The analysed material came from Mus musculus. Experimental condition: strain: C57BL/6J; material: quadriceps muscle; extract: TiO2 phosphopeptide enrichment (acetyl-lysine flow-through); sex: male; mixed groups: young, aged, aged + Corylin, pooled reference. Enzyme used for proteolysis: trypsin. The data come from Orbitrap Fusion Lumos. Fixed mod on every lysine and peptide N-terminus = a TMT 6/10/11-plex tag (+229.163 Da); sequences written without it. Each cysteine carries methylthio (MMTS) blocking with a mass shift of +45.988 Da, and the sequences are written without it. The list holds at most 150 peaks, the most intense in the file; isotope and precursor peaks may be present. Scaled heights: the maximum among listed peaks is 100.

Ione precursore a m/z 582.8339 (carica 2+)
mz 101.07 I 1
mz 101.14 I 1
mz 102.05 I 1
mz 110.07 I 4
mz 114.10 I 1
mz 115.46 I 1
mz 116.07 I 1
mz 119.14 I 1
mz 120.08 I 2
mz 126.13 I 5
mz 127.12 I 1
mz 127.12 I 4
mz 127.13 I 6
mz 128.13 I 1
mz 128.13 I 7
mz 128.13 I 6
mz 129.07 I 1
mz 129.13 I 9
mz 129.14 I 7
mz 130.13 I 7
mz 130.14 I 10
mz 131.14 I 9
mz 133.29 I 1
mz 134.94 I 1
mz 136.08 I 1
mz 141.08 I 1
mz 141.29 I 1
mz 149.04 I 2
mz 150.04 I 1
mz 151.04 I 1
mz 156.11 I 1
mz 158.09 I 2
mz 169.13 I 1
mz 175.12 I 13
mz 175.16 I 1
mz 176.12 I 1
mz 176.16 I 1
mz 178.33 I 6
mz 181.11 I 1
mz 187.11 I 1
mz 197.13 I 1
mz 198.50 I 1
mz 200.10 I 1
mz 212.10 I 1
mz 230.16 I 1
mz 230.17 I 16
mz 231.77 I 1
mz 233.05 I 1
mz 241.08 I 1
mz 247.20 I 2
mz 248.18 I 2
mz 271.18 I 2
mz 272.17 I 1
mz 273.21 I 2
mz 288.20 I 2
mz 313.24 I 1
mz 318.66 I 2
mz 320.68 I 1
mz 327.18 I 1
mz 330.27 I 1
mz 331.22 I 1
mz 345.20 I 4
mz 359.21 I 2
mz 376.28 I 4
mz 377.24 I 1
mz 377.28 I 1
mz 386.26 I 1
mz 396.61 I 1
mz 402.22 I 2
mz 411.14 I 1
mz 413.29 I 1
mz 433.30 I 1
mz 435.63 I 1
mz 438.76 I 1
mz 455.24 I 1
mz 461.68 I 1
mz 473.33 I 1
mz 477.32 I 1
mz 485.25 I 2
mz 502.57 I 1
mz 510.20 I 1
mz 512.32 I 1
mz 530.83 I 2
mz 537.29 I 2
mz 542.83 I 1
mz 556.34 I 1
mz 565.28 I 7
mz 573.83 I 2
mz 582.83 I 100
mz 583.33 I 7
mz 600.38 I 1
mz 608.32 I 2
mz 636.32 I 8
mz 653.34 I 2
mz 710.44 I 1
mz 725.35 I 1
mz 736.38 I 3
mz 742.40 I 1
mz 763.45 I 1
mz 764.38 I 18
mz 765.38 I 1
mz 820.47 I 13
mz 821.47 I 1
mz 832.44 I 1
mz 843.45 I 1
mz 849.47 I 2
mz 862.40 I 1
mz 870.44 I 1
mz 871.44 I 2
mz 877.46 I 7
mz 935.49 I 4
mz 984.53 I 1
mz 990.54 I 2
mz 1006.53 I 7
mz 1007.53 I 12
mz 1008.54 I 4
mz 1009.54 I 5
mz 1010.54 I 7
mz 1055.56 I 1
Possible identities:
  DGYAQILR (99%)
Modified residues: only the fixed ones; Error: +2.6 ppm; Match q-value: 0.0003; From protein: Aconitate hydratase, mitochondrial (Aco2, Q99KI0); Protein's organism: Mus musculus; Observed mass: 1163.653 Da; Residues whose order the peaks leave open: none
Fragment ions:
582.83: prec^2
764.38: b5
230.17: whole tag
175.12: y1
820.47: y7
130.14: tag reporter
131.14: tag reporter
129.13: tag reporter
636.32: b4
565.28: b3
583.33: prec^2 iso1
128.13: tag reporter
130.13: tag reporter
877.46: b6
129.14: tag reporter
127.13: tag reporter
128.13: tag reporter
126.13: tag reporter
345.20: b1
127.12: tag reporter
736.38: a5
271.18: y2-NH3
158.09: y1-NH3
990.54: b7
402.22: b2
573.83: prec-H2O^2
849.47: a6
288.20: y2
608.32: a4
537.29: a3
101.07: imm. Q
600.38: y5
821.47: y7 iso1
765.38: b5 iso1
136.08: imm. Y
512.32: y4-NH3
763.45: y6
176.12: y1 iso1
128.13: tag reporter
127.12: tag reporter